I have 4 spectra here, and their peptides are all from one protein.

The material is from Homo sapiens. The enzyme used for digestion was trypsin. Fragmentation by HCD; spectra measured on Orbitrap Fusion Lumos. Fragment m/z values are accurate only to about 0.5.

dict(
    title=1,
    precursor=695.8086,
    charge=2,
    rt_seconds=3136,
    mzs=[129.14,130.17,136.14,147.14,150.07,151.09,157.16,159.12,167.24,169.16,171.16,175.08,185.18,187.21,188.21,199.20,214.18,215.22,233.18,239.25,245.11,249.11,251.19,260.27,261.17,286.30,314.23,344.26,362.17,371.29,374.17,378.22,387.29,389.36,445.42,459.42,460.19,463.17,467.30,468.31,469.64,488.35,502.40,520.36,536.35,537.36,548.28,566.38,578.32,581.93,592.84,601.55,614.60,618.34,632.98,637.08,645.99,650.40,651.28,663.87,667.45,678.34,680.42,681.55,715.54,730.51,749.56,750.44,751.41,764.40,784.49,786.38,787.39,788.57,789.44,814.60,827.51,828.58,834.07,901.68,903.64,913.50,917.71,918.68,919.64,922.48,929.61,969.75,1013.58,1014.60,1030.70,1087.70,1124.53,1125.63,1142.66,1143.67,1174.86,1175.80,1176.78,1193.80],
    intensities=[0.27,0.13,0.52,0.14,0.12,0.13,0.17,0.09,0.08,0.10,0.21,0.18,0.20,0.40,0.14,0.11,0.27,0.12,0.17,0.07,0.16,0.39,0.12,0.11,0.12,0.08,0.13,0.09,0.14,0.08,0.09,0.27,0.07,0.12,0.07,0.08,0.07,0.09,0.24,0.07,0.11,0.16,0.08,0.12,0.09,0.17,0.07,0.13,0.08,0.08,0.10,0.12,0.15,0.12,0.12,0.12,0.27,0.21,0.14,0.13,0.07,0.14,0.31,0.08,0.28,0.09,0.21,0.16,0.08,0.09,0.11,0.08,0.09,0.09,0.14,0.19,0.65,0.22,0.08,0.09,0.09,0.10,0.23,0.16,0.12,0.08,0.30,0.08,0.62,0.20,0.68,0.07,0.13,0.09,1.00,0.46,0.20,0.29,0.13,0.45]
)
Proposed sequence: TM(ox)EWFNVYER [0.99]
Peak annotations: 175.08 -> y1+, 467.30 -> y3+, 566.38 -> y4+, 680.42 -> y5+, 827.51 -> y6+, 1013.58 -> y7+, 1142.66 -> y8+, 249.11 -> b2+, 378.22 -> b3+, 1087.70 -> b8+, 157.16 -> y1-H2O+, 286.30 -> y2-H2O+, 548.28 -> y4-H2O+, 536.35 -> a4+, 136.14 -> immonium Y, 159.12 -> immonium W, 468.31 -> y3+ 13C, 681.55 -> y5+ 13C, 828.58 -> y6+ 13C, 1014.60 -> y7+ 13C, 1143.67 -> y8+ 13C

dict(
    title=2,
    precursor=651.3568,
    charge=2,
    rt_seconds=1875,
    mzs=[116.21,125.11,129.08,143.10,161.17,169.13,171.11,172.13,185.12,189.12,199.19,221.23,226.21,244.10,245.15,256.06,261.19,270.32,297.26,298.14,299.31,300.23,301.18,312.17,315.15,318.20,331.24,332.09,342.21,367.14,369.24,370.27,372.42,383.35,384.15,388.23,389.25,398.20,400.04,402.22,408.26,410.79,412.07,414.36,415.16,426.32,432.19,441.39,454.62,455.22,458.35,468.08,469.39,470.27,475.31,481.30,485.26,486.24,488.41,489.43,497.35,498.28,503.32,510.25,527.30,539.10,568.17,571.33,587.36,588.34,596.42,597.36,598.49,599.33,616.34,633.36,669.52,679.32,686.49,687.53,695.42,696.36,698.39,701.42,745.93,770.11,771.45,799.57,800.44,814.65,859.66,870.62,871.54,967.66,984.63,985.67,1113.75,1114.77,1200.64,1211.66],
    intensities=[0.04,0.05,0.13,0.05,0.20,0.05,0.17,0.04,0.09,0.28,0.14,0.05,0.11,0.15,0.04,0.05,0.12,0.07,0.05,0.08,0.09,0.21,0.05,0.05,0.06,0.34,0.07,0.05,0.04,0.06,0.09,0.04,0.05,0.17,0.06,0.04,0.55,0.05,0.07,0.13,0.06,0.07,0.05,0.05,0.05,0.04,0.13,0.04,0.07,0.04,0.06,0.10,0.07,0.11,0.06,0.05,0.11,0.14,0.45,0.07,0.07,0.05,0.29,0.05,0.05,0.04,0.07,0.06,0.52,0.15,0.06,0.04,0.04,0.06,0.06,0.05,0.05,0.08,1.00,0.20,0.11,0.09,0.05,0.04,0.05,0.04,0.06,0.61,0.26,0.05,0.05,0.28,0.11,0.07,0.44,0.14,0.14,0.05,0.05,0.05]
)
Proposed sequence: TSENAIVVVAGNK [0.99]
Peak annotations: 261.19 -> y2+, 389.25 -> y4+, 488.41 -> y5+, 587.36 -> y6+, 686.49 -> y7+, 799.57 -> y8+, 870.62 -> y9+, 984.63 -> y10+, 1113.75 -> y11+, 1200.64 -> y12+, 189.12 -> b2+, 432.19 -> b4+, 503.32 -> b5+, 616.34 -> b6+, 129.08 -> y1-H2O+, 244.10 -> y2-NH3+, 470.27 -> y5-H2O+, 669.52 -> y7-NH3+, 171.11 -> b2-H2O+, 485.26 -> b5-H2O+, 486.24 -> b5-NH3+, 599.33 -> b6-NH3+, 698.39 -> b7-NH3+, 161.17 -> a2+, 475.31 -> a5+, 300.23 -> y3-H2O+ or b3-H2O+, 318.20 -> y3+ or b3+, 489.43 -> y5+ 13C, 588.34 -> y6+ 13C, 687.53 -> y7+ 13C, 800.44 -> y8+ 13C, 871.54 -> y9+ 13C, 985.67 -> y10+ 13C, 1114.77 -> y11+ 13C

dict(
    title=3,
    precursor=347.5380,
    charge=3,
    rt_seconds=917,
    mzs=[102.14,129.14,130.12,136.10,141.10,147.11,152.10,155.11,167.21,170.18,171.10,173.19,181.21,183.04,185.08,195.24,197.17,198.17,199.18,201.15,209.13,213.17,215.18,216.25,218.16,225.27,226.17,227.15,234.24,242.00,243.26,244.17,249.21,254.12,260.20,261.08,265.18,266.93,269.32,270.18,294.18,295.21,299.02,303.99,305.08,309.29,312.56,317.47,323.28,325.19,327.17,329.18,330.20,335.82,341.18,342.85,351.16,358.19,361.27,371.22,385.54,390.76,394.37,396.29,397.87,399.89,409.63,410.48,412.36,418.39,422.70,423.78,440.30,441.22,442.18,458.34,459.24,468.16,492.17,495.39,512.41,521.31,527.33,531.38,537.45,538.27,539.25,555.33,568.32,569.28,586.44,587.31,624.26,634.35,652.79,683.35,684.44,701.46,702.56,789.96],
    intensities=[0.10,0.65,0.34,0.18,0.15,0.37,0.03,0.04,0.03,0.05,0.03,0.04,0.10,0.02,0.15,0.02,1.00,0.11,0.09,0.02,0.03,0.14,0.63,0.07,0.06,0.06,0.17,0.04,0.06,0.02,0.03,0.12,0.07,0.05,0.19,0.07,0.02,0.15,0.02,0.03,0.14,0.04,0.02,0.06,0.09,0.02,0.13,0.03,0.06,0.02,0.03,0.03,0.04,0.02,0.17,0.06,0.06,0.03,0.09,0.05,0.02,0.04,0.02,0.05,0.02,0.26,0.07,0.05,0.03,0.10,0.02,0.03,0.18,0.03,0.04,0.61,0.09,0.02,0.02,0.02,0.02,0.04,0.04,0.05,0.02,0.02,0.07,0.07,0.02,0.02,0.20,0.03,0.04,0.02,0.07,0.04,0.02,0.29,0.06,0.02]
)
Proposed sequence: ELPDKPTIK [0.99]
Peak annotations: 147.11 -> y1+, 260.20 -> y2+, 361.27 -> y3+, 181.21 -> y3++, 458.34 -> y4+, 586.44 -> y5+, 294.18 -> y5++, 701.46 -> y6+, 399.89 -> y7++, 266.93 -> y7+++, 341.18 -> b6++, 129.14 -> y1-H2O+, 440.30 -> y4-H2O+, 102.14 -> a1+, 215.18 -> a2+, 441.22 -> y4-H2O+ 13C, 459.24 -> y4+ 13C, 587.31 -> y5+ 13C, 702.56 -> y6+ 13C

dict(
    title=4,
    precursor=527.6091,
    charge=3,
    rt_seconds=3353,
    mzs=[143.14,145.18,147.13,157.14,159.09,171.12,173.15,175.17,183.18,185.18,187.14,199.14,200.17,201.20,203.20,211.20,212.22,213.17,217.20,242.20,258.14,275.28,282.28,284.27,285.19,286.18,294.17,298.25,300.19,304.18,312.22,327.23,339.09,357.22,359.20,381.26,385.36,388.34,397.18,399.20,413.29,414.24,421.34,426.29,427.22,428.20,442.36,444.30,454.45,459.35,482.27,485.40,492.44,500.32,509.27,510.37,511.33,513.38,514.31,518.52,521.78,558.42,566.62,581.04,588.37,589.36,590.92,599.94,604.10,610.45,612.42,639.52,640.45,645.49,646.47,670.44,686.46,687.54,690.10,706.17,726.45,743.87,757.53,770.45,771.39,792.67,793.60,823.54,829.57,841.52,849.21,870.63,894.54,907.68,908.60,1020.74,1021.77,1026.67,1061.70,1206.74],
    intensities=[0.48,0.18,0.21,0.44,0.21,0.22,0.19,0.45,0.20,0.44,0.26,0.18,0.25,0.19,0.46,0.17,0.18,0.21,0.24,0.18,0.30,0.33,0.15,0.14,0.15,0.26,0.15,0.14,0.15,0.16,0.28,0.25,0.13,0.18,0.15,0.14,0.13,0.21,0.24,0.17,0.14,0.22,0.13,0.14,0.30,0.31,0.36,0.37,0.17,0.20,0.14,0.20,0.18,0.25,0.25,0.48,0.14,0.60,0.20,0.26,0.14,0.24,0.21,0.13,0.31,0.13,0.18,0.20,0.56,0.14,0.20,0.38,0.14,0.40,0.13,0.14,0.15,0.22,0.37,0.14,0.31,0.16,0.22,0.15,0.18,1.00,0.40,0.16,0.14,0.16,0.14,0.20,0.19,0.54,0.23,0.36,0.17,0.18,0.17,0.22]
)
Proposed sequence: SDTAGELDFSGLLKK [0.99]
Peak annotations: 147.13 -> y1+, 275.28 -> y2+, 388.34 -> y3+, 558.42 -> y5+, 645.49 -> y6+, 792.67 -> y7+, 907.68 -> y8+, 454.45 -> y8++, 1020.74 -> y9+, 1206.74 -> y11+, 604.10 -> y11++, 639.52 -> y12++, 690.10 -> y13++, 203.20 -> b2+, 304.18 -> b3+, 185.18 -> b2-H2O+, 286.18 -> b3-H2O+, 357.22 -> b4-H2O+, 414.24 -> b5-H2O+, 771.39 -> b8-H2O+, 588.37 -> b12-H2O++, 175.17 -> a2+, 521.78 -> precursor-H2O+++, 646.47 -> y6+ 13C, 793.60 -> y7+ 13C, 908.60 -> y8+ 13C, 1021.77 -> y9+ 13C

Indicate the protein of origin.
Myosin-binding protein C, fast-type (MYBPC2, Q14324).

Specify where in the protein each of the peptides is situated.
ELPDKPTIK (79-87), SDTAGELDFSGLLKK (176-190), TSENAIVVVAGNK (549-561), TMEWFNVYER (976-985).

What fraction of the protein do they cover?
4% (47 of 1141 residues).